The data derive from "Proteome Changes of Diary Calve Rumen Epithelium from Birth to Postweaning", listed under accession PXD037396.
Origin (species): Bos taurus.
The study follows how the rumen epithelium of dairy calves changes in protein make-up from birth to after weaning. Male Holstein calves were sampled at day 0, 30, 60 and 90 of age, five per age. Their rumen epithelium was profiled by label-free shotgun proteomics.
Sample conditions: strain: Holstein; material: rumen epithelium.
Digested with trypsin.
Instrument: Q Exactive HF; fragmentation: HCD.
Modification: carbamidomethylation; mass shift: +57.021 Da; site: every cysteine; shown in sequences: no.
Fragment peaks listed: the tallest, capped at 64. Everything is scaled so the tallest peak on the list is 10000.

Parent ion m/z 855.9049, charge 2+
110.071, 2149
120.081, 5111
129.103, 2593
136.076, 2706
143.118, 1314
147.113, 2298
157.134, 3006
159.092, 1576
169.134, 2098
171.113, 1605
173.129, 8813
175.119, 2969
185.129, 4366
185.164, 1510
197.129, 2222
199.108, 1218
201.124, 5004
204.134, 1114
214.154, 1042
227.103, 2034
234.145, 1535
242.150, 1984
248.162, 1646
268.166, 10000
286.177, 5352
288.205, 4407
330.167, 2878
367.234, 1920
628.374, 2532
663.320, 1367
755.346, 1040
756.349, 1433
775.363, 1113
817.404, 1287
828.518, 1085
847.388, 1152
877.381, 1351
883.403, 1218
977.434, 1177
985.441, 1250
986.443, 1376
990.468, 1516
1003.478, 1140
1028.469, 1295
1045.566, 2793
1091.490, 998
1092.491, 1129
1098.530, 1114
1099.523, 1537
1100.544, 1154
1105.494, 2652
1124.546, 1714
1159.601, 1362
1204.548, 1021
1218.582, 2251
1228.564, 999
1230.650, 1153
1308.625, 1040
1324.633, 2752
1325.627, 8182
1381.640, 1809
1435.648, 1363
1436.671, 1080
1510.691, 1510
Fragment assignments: no ion series assigned
Sequence: no peptide assigned
Observed mass: 1709.795 Da